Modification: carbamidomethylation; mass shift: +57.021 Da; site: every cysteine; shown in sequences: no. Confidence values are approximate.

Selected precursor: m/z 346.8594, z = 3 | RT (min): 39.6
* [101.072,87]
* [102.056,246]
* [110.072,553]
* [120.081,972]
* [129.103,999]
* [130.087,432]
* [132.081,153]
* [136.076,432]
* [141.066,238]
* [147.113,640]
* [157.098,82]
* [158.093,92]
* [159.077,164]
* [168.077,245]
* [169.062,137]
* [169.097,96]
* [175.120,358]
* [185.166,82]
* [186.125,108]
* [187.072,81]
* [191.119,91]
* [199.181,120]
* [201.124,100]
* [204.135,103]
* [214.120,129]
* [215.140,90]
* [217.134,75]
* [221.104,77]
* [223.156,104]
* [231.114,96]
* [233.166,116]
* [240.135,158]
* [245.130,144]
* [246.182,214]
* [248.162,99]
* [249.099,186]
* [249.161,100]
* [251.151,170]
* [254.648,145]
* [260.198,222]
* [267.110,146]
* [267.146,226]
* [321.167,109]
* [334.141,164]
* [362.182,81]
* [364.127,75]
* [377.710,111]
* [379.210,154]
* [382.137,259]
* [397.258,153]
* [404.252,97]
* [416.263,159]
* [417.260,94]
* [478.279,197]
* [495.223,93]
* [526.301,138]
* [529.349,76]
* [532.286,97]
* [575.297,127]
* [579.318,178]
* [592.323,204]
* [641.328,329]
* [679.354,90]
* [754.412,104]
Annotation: 147.113 = y_1 | 260.198 = y_2 | 397.258 = y_3 | 526.301 = y_4 | 641.328 = y_5 | 321.167 = y_5 2+ | 754.412 = y_6 | 377.710 = y_6 2+ | 129.103 = y_1-H2O | 130.087 = y_1-NH3 | 254.648 = y_4-H2O 2+ | 168.077 = b_2-H2O | 169.062 = b_2-NH3 | 267.146 = b_3-H2O | 101.072 = a_1 | 158.093 = a_2 | 364.127 = internal DEH-H2O | 382.137 = internal DEH | 495.223 = internal LDEH | 102.056 = E immonium | 110.072 = H immonium
Assignment: QGVLDEHLK - secure
Molecular formula: C45H75N13O15
Calculated mass: 1037.5506 Da
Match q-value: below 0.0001
Protein's organism: Candida albicans
Measured neutral mass: 1037.556 Da
Order not shown by the fragments: Q1-V3

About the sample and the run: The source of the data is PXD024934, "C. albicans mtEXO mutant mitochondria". The sample was sourced from Candida albicans. Sample details: material: isolated mitochondria; extract: FASP trypsin digest. Cleavage enzyme: trypsin. Spectra were acquired by HCD fragmentation; the instrument was LTQ Orbitrap Elite.